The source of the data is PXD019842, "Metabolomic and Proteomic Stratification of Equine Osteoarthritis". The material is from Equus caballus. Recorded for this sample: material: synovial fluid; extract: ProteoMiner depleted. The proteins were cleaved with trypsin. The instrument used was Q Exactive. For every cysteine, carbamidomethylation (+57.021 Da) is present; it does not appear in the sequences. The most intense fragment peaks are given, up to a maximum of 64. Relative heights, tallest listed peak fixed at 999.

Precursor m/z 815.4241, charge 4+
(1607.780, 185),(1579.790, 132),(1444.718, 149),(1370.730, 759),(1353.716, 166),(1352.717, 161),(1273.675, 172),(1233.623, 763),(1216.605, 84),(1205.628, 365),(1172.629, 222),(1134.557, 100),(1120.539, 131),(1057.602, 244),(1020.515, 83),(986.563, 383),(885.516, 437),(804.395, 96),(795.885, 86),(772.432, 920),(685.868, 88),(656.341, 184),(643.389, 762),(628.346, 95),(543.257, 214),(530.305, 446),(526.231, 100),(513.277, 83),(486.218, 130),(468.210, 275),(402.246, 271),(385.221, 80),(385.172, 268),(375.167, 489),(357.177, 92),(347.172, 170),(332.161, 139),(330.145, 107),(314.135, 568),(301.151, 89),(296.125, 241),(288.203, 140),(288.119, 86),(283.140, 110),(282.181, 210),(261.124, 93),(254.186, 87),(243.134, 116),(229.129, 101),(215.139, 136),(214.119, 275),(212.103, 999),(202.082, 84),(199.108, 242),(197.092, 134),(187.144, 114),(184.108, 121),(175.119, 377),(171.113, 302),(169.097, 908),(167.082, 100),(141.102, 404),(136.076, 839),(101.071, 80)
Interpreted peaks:
Q immonium: 101.071
Y immonium: 136.076
internal PA-CO: 141.102
internal PA: 169.097
internal PT-CO: 171.113
y1: 175.119
internal PN-CO: 184.108
internal TL-CO: 187.144
b2-NH3: 197.092
internal PT: 199.108
internal NS: 202.082
internal PN: 212.103
b2: 214.119
internal TL: 215.139
internal LE: 243.134
internal YP: 261.124
internal PAI: 282.181
b3-H2O: 283.140
internal TDA: 288.119
y2: 288.203
internal PTD-H2O: 296.125
b3: 301.151
internal PTD: 314.135
internal YPA: 332.161
internal PNY: 375.167
internal PTDA: 385.172
y3-NH3: 385.221
y3: 402.246
internal PTDAT: 486.218
y4-NH3: 513.277
y4: 530.305
internal PNYPA: 543.257
y5: 643.389
internal PNYPAI: 656.341
y12++: 685.868
y6: 772.432
b14-NH3++: 795.885
b14++: 804.395
y7: 885.516
y8: 986.563
y9: 1057.602
b10: 1120.539
y10: 1172.629
a11: 1205.628
b11-NH3: 1216.605
b11: 1233.623
y11: 1273.675
y12-H2O: 1352.717
y12-H2O iso1: 1353.716
y12: 1370.730
b13: 1444.718
a14: 1579.790
b14: 1607.780
Sequence: VNSAYQDRVSLPNYPAIPTDATLELQNLR (confidence 99%)
Modified residues: none
Chemical formula: C143H228N40O47
Theoretical neutral mass: 3257.6681 Da
Precursor error: -0.2 ppm
Matched intensity: 92%
Cleavages seen: 18 of 28
Species: Equus caballus